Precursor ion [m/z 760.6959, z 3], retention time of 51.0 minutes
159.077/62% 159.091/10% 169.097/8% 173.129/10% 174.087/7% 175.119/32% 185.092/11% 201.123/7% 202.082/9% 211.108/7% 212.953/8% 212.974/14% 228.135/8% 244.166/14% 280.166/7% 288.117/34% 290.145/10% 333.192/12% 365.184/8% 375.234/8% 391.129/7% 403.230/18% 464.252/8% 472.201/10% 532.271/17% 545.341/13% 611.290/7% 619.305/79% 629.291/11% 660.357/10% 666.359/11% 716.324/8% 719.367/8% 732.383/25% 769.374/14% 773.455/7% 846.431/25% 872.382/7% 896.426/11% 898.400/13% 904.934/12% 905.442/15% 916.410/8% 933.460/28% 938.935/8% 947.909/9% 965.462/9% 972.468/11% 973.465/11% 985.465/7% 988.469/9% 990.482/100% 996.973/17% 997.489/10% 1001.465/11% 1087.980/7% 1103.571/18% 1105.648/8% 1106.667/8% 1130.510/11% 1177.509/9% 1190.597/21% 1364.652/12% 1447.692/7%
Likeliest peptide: SAEPSPTVM(+15.99)SSSLGSNLSELDR (secure)
Modifications: oxidation on M9 | Chemical formula: C92H154N26O39S | Calculated mass: 2279.0587 Da | Precursor error: +3.1 ppm | From protein: Paxillin (PXN, A0AAA9SQ71) | Protein positions: 125-146 | Taxon: Bos taurus | Precursor neutral mass: 2279.066 Da | Residues the ladder does not order: S1-A2, P4-S5, P6-V8
Matched peaks:
mz,ion
159.077,b2
173.129,int. TV-CO
174.087,int. SN-CO
175.119,y1
185.092,int. PS
201.123,int. TV
202.082,int. SN
228.135,int. NL
288.117,b3
290.145,y2
403.230,y3
472.201,b5
532.271,y4
619.305,y5
629.291,int. PSPTVM(+15.99)
732.383,y6
769.374,b8
846.431,y7
896.426,y17-NH3++
898.400,b9-H2O
904.934,y17++
905.442,y17++ iso1
916.410,b9
933.460,y8
972.468,y9-H2O
973.465,y9-NH3
988.469,y19-NH3++
990.482,y9
996.973,y19++
1103.571,y10
1177.509,b12
1190.597,y11
1364.652,y13
1447.692,y14-CH4SO

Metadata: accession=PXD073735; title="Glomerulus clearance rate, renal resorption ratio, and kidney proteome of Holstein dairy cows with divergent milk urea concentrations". The sample comes from Bos taurus. Sample conditions: strain: German Holstein; material: kidney cortex and medulla; medium: total mixed ration, 15% crude protein. Protein digestion was performed with trypsin. Acquired on Q Exactive HF.